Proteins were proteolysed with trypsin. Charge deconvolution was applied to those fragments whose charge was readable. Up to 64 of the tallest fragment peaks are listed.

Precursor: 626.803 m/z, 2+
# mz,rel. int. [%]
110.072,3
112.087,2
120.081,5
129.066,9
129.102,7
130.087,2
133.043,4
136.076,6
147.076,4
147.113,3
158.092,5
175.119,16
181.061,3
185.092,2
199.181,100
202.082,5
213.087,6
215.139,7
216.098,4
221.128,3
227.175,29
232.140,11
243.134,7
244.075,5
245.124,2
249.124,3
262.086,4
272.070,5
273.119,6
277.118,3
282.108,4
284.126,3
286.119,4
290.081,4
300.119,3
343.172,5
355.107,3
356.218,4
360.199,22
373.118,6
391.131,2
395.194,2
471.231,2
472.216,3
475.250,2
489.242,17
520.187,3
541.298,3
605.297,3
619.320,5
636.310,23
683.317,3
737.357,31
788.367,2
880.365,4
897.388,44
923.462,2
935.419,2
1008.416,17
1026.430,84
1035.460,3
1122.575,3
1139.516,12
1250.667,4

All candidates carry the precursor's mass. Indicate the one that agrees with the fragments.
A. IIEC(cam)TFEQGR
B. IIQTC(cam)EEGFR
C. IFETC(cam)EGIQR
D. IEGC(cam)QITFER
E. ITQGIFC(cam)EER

IIEC(cam)TFEQGR (A). A count of matched b and y ions gives 11 for A, 4 for B, 2 for C, 3 for D and 3 for E.

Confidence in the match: very high
Ions assigned: 199.181 a2, 1026.430 y8, 897.388 y7, 737.357 y6, 227.175 b2, 636.310 y5, 360.199 y3, 1008.416 y8-H2O, 489.242 y4, 175.119 y1, 1139.516 y9, 232.140 y2, 243.134 internal IE, 215.139 internal IE-CO, 373.118 internal EC(cam)T-H2O, 120.081 immonium F, 343.172 y3-NH3, 272.070 internal EC(cam)-H2O, 158.092 y1-NH3, 244.075 internal C(cam)T-H2O, 133.043 immonium C(cam), 262.086 internal C(cam)T, 290.081 internal EC(cam), 356.218 b3, 880.365 y7-NH3, 221.128 internal TF-CO, 277.118 internal FE, 249.124 internal TF, 472.216 y4-NH3, 471.231 y4-H2O, 391.131 internal EC(cam)T, 112.087 immonium R-NH3